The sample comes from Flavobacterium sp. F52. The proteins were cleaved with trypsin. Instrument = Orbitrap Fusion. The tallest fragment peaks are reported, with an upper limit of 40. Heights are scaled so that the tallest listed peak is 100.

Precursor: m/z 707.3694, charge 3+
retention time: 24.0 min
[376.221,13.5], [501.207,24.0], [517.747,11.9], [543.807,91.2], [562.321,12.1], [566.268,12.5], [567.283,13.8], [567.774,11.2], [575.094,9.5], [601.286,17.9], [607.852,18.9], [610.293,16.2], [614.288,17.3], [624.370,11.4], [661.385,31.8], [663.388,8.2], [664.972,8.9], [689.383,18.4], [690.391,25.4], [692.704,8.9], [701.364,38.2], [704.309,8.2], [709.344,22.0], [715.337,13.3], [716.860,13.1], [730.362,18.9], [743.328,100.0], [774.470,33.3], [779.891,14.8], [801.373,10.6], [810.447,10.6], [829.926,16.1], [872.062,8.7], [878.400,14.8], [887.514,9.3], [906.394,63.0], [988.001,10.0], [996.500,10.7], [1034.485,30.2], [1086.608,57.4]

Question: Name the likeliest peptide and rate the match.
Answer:
#1 RDNDLEYKPSQIVVSTGAK | 99%

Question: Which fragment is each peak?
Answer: 376.221 [y4]; 501.207 [b4]; 517.747 [b8++]; 543.807 [y11++]; 562.321 [y6]; 566.268 [b9++]; 601.286 [b10-NH3++]; 607.852 [y12++]; 614.288 [b5]; 624.370 [internal PSQIVV]; 661.385 [y7]; 689.383 [y13++]; 701.364 [parent-H2O+++]; 715.337 [a6]; 730.362 [b12++]; 743.328 [b6]; 774.470 [y8]; 779.891 [b13++]; 810.447 [y15++]; 878.400 [a7]; 906.394 [b7]; 1034.485 [b8]; 1086.608 [y11]

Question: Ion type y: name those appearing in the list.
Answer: y4, y6, y7, y8, y11, y12, y13 and y15.

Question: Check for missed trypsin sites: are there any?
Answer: After R1; 1 in total.

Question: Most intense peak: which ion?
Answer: At m/z 743.328 the ion is b6, which denotes the first 6 residues (RDNDLE), charge 1+.